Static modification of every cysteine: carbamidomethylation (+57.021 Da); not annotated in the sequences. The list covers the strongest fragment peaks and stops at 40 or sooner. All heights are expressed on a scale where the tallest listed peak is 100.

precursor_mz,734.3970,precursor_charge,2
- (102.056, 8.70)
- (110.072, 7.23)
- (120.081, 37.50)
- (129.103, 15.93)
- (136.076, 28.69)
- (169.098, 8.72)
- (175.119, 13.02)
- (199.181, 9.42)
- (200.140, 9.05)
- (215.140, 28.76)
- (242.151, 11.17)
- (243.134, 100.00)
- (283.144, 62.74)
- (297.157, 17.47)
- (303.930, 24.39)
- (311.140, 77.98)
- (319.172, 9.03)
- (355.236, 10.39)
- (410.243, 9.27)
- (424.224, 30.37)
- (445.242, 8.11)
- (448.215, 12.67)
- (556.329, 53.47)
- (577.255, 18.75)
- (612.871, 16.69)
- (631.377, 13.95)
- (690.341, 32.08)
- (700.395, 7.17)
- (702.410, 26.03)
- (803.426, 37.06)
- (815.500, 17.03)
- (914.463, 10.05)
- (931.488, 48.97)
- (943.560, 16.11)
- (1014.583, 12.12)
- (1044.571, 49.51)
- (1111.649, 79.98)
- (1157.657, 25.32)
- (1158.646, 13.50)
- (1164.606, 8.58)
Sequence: FYIIQLLEEGSR
Estimated confidence: 99%
Elemental formula: C68H106N16O20; Monoisotopic mass: 1466.7769 Da; Precursor mass error: +1.7 ppm; Share of listed intensity explained: 51%; Backbone bonds with an ion: 9 of 11; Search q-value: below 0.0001; Protein match: Protein mono-ADP-ribosyltransferase PARP3 (Parp3, Q3ULW8); Residues: 80-91; Species: Mus musculus; Observed mass: 1466.779 Da; Stretches of unproven order: F1-Y2, G10-S11
Identified fragments:
| m/z | ion |
|---|---|
| 311.140 | b2 |
| 283.144 | a2 |
| 1044.571 | y9 |
| 931.488 | y8 |
| 120.081 | immonium F |
| 803.426 | y7 |
| 690.341 | y6 |
| 424.224 | b3 |
| 136.076 | immonium Y |
| 1157.657 | y10 |
| 577.255 | y5 |
| 175.119 | y1 |
| 448.215 | y4 |
| 242.151 | int(IQ) |
| 355.236 | int(IIQ) |
| 914.463 | y8-NH3 |
| 319.172 | y3 |
| 102.056 | immonium E |
Looks chimeric with: LEIPAQLATLLER, 2+, precursor 733.93. Ions: b2 243.134, y5 631.377, y6 702.410, y7 815.500, y8 943.560, y10 1111.649

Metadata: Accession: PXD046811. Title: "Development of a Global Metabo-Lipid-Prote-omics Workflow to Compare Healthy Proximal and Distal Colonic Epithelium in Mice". Source species: Mus musculus. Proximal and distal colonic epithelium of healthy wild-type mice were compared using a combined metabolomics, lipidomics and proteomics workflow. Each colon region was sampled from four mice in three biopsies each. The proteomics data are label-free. The peptides result from digestion with trypsin. Setup: Q Exactive HF-X, HCD.